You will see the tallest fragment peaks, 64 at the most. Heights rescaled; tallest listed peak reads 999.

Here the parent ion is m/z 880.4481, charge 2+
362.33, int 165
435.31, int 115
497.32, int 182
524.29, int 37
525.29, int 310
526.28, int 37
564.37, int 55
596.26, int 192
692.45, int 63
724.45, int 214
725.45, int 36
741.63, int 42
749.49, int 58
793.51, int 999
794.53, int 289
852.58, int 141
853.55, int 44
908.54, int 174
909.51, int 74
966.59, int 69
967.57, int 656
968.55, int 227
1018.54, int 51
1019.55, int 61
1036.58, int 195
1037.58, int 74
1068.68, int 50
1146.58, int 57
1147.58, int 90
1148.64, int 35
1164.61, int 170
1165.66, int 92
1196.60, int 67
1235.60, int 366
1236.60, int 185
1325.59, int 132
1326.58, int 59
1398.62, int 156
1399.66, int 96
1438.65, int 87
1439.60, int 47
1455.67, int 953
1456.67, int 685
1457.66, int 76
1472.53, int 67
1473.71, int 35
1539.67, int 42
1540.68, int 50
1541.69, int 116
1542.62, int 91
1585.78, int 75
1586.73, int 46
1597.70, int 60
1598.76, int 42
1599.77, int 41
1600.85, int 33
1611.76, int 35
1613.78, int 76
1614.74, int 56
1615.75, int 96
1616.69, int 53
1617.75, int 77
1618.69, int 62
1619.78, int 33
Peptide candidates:
* [iTRAQ8plex]-GYAQQDTQEFLR 99%
PTMs: an iTRAQ 8-plex tag on the N-terminus; Mass error: -1.5 ppm; Bond coverage: 10 of 11; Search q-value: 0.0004; Measured neutral mass: 1758.882 Da; Residues whose order the peaks leave open: F10-L11
Marked peaks:
y3: 435.31
y4: 564.37
y5: 692.45
y6: 793.51
y7: 908.54
y8: 1036.58
y9: 1164.61
y10: 1235.60
y11: 1398.62
b1: 362.33
b2: 525.29
b3: 596.26
b4: 724.45
b5: 852.58
b6: 967.57
b7: 1068.68
b8: 1196.60
b9: 1325.59
b11: 1585.78
y8-H2O: 1018.54
y8-NH3: 1019.55
y9-H2O: 1146.58
y9-NH3: 1147.58
b10-NH3: 1455.67
a2: 497.32
b2 M+1: 526.28
b4 M+1: 725.45
y6 M+1: 794.53
b5 M+1: 853.55
y7 M+1: 909.51
b6 M+1: 968.55
y8 M+1: 1037.58
y9-NH3 M+1: 1148.64
y9 M+1: 1165.66
y10 M+1: 1236.60
b9 M+1: 1326.58
y11 M+1: 1399.66
b10-NH3 M+1: 1456.67
b11 M+1: 1586.73

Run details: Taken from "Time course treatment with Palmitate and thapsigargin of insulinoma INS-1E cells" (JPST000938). The sample comes from Rattus rattus. Sample details: material: INS-1E insulinoma cells; strain: INS-1E. Proteins were digested with trypsin. The peptide ions were fragmented by CID; the mass spectrometer was LTQ Orbitrap Velos. Low-resolution MS/MS; allow 0.5 m/z on fragment masses.